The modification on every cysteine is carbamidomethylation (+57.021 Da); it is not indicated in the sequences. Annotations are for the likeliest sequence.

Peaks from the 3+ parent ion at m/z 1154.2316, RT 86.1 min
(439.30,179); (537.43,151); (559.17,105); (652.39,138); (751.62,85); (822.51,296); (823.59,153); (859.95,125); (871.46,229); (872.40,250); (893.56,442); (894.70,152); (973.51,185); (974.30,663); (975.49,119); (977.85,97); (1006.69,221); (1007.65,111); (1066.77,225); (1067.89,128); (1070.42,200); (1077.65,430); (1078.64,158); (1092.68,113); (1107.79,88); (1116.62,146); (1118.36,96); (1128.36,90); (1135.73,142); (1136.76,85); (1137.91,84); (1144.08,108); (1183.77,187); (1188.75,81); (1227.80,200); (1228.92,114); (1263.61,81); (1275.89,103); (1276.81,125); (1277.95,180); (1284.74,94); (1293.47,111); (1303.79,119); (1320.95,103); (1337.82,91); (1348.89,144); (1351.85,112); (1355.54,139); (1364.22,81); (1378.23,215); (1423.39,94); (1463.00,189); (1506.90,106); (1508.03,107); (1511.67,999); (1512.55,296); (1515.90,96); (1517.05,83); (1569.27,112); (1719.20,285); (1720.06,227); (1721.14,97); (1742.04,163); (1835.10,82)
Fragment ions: none made
Peptide call: unknown

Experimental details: Organism: Grouper iridovirus. Sample details: strain: grouper kidney (GK) cell line; material: culture supernatant (secretome); treatment: Grouper iridovirus infection; dose: MOI 0.1; time: 24 hours post infection; extract: 0.1 µm filtered, 3 kDa concentrated supernatant proteins. Cleavage enzyme: trypsin. Measured on LTQ Orbitrap Velos (CID). Fragment m/z values are accurate only to about 0.5.